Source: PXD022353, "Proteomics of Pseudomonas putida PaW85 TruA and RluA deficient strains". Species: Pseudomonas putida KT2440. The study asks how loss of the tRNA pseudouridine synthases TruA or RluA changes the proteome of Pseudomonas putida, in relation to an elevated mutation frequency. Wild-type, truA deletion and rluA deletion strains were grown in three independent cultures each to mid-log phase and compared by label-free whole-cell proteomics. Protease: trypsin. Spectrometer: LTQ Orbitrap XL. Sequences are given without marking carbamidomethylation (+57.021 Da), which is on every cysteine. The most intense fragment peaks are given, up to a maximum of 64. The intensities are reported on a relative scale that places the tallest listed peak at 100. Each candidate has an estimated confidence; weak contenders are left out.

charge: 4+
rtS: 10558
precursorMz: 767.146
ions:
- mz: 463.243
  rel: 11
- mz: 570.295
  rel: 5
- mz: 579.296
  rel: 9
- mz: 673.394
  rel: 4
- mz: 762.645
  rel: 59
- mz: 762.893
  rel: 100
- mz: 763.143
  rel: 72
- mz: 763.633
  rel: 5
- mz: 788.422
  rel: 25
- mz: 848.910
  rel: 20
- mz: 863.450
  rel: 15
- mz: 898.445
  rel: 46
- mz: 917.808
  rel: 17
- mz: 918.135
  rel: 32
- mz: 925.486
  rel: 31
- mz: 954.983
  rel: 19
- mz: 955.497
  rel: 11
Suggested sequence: EGKYTTVQLHIVAESENQLHDINSALR
Match confidence: 0.90
Modified residues: none | Formula: C132H213N39O45 | Explained intensity: 97% | Stretches of unproven order: E1-K3, T5-H10, A13-L19, I22-R27
Interpreted peaks: 673.39 y(6), 788.42 y(7), 925.49 y(8), 463.24 y(8)++, 848.91 y(15)++, 898.45 y(16)++, 954.98 y(17)++, 863.45 y(23)+++, 917.81 y(24)+++, 579.30 b(10)++, 570.30 b(10)-H2O++, 762.65 p-H2O++++, 762.89 p-NH3++++, 763.14 p-NH3++++ 13C, 918.14 y(24)+++ 13C